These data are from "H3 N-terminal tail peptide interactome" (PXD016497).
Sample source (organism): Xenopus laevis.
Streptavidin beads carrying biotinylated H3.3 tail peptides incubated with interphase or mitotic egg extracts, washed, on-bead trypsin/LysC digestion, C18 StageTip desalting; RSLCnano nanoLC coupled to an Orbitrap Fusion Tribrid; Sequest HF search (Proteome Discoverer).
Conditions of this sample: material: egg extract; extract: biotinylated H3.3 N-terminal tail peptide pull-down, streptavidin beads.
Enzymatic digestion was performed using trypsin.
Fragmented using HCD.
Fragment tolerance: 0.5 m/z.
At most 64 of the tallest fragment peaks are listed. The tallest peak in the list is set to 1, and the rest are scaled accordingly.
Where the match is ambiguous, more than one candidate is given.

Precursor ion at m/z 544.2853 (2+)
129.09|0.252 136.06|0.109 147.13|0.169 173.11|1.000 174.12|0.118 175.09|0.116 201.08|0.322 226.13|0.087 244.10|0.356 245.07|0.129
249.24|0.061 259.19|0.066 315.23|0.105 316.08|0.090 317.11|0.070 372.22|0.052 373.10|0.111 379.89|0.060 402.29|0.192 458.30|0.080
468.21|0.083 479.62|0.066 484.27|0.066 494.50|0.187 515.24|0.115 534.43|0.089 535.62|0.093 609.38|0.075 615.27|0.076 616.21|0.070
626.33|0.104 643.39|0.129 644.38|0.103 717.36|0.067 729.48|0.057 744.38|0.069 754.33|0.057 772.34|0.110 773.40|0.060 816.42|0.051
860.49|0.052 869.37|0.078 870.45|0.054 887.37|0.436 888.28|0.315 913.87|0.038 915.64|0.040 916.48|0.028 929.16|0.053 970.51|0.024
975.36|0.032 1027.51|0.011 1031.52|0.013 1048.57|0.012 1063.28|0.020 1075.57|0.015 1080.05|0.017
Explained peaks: 147.13 -> y1, 244.10 -> y2, 315.23 -> y3, 402.29 -> y4, 515.24 -> y5, 643.39 -> y6, 772.34 -> y7, 887.37 -> y8, 201.08 -> b2, 316.08 -> b3, 129.09 -> y1-18, 226.13 -> y2-18, 249.24 -> y5-18^2+, 626.33 -> y6-17, 754.33 -> y7-18, 869.37 -> y8-18, 173.11 -> a2, 816.42 -> a8, 888.28 -> y8 isotope
Candidate: SLDEQLSAPK (99%)
Modified residues: none; Calculated mass: 1086.5557 Da; Error: +0.3 ppm; Bond coverage: 8 of 9